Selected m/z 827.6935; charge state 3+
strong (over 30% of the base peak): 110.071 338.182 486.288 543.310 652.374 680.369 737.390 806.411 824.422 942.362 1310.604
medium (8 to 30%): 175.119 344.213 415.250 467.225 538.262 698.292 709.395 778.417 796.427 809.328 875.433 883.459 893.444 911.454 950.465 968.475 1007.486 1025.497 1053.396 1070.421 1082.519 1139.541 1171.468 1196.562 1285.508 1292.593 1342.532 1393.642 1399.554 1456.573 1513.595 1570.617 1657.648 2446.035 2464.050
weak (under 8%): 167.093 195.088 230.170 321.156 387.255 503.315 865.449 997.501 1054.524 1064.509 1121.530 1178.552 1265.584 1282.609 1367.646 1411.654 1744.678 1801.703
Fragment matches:
175.12 → y1
338.18 → y2
467.23 → y3
538.26 → y4
698.29 → y5
942.36 → y7
1070.42 → y8
1171.47 → y9
1285.51 → y10
1342.53 → y11
1399.55 → y12
1456.57 → y13
1513.60 → y14
1570.62 → y15
1657.65 → y16
1744.68 → y17
1801.70 → y18
344.21 → b1
415.25 → b2
486.29 → b3
543.31 → b4
680.37 → b5
737.39 → b6
824.42 → b7
911.45 → b8
968.48 → b9
1025.50 → b10
1082.52 → b11
1139.54 → b12
1196.56 → b13
1310.60 → b14
1411.65 → b15
321.16 → y2-NH3
809.33 → y6-H2O
1053.40 → y8-NH3
806.41 → b7-H2O
893.44 → b8-H2O
950.47 → b9-H2O
1007.49 → b10-H2O
1064.51 → b11-H2O
1121.53 → b12-H2O
1178.55 → b13-H2O
1292.59 → b14-H2O
1393.64 → b15-H2O
387.26 → a2
652.37 → a5
709.40 → a6
796.43 → a7
883.46 → a8
997.50 → a10
1054.52 → a11
1282.61 → a14
167.09 → internal-GH-CO
195.09 → internal-GH
110.07 → Imm-H
230.17 → tag ion
First choice: (tmt)-NAAGHGSSGGGGGNTQDEC(cam)AEYR (0.99)
Modifications: a TMT 6/10/11-plex tag on the N-terminus and carbamidomethylation on C19
Calculated monoisotopic mass: 2480.0574 Da
Precursor mass error: +0.5 ppm
Backbone bonds with an ion: 21 of 22
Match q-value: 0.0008
Order taken from the database: D17-E18

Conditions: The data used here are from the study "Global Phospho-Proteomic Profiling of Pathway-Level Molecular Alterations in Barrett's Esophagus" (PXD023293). Taxon: Homo sapiens. Conditions of this sample: material: esophageal biopsy; multiplexed: Barrett's esophagus, paired adjacent normal and non-Barrett's control biopsies. For digestion, trypsin was used. Note that the instrument was Q Exactive HF-X. The software merged each recognised isotope cluster into one peak at charge 1.